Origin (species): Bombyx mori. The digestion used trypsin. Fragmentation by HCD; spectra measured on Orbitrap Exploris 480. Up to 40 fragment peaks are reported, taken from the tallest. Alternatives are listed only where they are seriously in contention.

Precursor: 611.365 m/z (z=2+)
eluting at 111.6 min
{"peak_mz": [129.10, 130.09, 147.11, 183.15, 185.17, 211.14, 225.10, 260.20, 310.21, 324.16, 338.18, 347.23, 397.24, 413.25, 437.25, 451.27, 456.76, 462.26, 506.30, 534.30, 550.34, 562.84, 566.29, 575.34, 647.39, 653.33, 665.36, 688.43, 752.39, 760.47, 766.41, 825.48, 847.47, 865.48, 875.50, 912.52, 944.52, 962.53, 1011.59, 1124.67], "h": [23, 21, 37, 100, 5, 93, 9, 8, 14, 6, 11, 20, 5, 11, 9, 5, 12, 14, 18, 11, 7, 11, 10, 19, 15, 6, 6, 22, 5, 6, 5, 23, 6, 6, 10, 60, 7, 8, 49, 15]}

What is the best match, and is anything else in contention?
PLVSHLIDSLK
Match probability: 99%
Runners-up: nothing close

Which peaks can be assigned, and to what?
y1 (147.11); y2 (260.20); y3 (347.23); y4 (462.26); y5 (575.34); y6 (688.43); y7 (825.48); y7(2+) (413.25); y8 (912.52); y8(2+) (456.76); y9 (1011.59); y9(2+) (506.30); y10 (1124.67); y10(2+) (562.84); b2 (211.14); b3 (310.21); b4 (397.24); b5 (534.30); b6 (647.39); b7 (760.47); b8 (875.50); b9 (962.53); y1-H2O (129.10); y1-NH3 (130.09); b9-H2O (944.52); a2 (183.15); int(SH) (225.10); int(SHL) (338.18); int(LVSH) (437.25); int(SHLI) (451.27)

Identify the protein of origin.
Apolipophorins (A0A8R2AHC4), residues 3044 to 3054 (other genes whose proteins hold it: 2).

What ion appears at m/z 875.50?
m/z 875.50 is due to b8, that is, the first 8 residues (PLVSHLID), charge 1+.

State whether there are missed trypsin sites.
Zero missed sites.

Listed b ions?
b2, b3, b4, b5, b6, b7, b8 and b9.